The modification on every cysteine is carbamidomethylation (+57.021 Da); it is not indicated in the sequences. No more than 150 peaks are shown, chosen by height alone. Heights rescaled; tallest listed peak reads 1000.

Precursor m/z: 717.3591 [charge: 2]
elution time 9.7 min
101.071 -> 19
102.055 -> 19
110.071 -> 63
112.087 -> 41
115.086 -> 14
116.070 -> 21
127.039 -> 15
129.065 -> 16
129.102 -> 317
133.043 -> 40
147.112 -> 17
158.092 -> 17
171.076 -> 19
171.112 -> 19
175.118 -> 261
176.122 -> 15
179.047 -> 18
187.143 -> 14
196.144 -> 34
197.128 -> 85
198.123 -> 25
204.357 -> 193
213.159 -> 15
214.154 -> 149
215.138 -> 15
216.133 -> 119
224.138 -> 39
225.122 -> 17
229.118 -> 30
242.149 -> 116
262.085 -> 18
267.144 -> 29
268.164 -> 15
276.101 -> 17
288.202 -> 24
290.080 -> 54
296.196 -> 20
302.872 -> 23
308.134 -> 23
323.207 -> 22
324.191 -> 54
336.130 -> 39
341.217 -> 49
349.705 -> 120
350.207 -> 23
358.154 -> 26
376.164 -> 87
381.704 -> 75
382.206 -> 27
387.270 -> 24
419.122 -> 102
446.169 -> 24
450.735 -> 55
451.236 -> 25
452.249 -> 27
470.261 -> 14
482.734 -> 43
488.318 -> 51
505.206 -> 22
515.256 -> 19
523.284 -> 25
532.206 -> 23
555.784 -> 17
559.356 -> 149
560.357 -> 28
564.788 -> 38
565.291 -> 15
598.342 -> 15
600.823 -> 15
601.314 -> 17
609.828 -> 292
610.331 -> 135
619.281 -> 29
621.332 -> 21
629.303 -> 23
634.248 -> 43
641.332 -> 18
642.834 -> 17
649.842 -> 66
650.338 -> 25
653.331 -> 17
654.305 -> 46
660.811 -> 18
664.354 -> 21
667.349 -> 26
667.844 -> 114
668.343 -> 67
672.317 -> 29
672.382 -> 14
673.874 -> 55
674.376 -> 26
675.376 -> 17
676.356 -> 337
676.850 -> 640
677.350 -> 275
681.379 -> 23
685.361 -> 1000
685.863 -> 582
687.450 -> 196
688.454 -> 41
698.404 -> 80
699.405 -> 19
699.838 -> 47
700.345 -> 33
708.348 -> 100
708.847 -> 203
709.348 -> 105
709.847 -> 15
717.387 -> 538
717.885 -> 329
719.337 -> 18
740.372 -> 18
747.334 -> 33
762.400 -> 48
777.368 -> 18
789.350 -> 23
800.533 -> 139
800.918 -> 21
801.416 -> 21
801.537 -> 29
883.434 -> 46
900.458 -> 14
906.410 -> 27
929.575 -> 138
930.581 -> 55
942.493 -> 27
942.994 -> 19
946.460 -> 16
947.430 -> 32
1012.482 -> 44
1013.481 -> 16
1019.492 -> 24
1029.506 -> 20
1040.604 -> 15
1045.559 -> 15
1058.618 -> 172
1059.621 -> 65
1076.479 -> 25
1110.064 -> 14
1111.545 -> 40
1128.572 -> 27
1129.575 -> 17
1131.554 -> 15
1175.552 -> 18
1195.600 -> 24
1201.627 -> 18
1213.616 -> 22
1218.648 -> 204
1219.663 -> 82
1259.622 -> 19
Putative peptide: QLVESDM(ox)NGLRR
ID confidence: secure, 98%
Mass error: -3.9 ppm | Cleavages seen: 6 of 11 | Neutral mass: 1432.704 Da
Explained peaks:
precursor-CH4SO++: 685.361
precursor-CH4SO++ iso1: 685.863
y1: 175.118
precursor-NH3++: 708.847
a2: 214.154
y6-CH4SO++: 349.705
b2: 242.149
precursor-NH3++ iso1: 709.348
precursor-H2O++: 708.348
y6-CH4SO: 698.404
y6++: 381.704
y8-CH4SO++: 450.735
b3-NH3: 324.191
b3: 341.217
y6: 762.400
b6-H2O: 654.305
y8++: 482.734
immonium R-NH3: 112.087
b2-H2O: 224.138
y8-NH3: 947.430
b6: 672.317
b4-H2O: 452.249
y6++ iso1: 382.206
y10-CH4SO: 1128.572
y9-NH3: 1076.479
y8-CH4SO++ iso1: 451.236
b11-CH4SO: 1195.600
y6-CH4SO++ iso1: 350.207
b3-H2O: 323.207
y11-CH4SO++: 621.332
y9-CH4SO: 1029.506
a1: 101.071
immonium E: 102.055
y6-CH4SO iso1: 699.405
y10-NH3: 1175.552
y11++: 653.331
b2-NH3: 225.122
y1-NH3: 158.092
y10-CH4SO iso1: 1129.575
precursor-NH3++ iso2: 709.847
y5-NH3: 598.342
y1 iso1: 176.122
b4: 470.261
y8-CH4SO: 900.458

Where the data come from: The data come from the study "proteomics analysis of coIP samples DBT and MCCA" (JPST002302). Species sampled: Mus musculus. Experimental condition: treatment: anti-MCCA antibody pull-down. The sample was digested using trypsin. The instrument in this experiment was Q Exactive; ions were fragmented by HCD.